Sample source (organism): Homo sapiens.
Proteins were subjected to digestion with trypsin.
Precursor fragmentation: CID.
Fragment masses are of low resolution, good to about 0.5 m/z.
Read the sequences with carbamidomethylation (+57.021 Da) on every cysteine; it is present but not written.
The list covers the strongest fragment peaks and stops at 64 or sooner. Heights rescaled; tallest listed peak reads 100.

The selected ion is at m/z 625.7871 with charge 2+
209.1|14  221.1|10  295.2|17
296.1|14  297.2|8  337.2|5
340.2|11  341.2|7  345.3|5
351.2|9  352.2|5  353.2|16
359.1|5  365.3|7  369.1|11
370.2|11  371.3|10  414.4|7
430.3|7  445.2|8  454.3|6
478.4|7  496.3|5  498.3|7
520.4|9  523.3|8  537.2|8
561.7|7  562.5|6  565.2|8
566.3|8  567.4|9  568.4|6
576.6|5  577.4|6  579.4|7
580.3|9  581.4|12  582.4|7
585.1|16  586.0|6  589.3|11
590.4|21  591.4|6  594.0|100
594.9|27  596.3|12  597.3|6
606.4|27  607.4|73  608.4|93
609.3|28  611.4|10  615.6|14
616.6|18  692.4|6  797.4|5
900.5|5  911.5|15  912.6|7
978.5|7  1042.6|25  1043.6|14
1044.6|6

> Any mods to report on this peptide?
Yes, namely oxidation on M8 and oxidation on M10.

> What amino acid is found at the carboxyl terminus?
That is lysine (K).

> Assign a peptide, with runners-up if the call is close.
AHMNSVLM(ox)GM(ox)K (99%)

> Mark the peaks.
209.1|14 [b2]  221.1|10 [none]  295.2|17 [none]
296.1|14 [none]  297.2|8 [none]  337.2|5 [none]
340.2|11 [b3]  341.2|7 [none]  345.3|5 [none]
351.2|9 [y3]  352.2|5 [none]  353.2|16 [none]
359.1|5 [none]  365.3|7 [none]  369.1|11 [none]
370.2|11 [none]  371.3|10 [none]  414.4|7 [none]
430.3|7 [none]  445.2|8 [none]  454.3|6 [b4]
478.4|7 [none]  496.3|5 [none]  498.3|7 [y4]
520.4|9 [none]  523.3|8 [b5-H2O]  537.2|8 [none]
561.7|7 [none]  562.5|6 [none]  565.2|8 [none]
566.3|8 [none]  567.4|9 [none]  568.4|6 [none]
576.6|5 [none]  577.4|6 [none]  579.4|7 [none]
580.3|9 [none]  581.4|12 [none]  582.4|7 [none]
585.1|16 [none]  586.0|6 [none]  589.3|11 [none]
590.4|21 [y10++]  591.4|6 [none]  594.0|100 [none]
594.9|27 [none]  596.3|12 [none]  597.3|6 [none]
606.4|27 [none]  607.4|73 [none]  608.4|93 [none]
609.3|28 [none]  611.4|10 [y5]  615.6|14 [none]
616.6|18 [none]  692.4|6 [none]  797.4|5 [y7]
900.5|5 [b8]  911.5|15 [y8]  912.6|7 [y8 M+1]
978.5|7 [none]  1042.6|25 [y9]  1043.6|14 [y9 M+1]
1044.6|6 [none]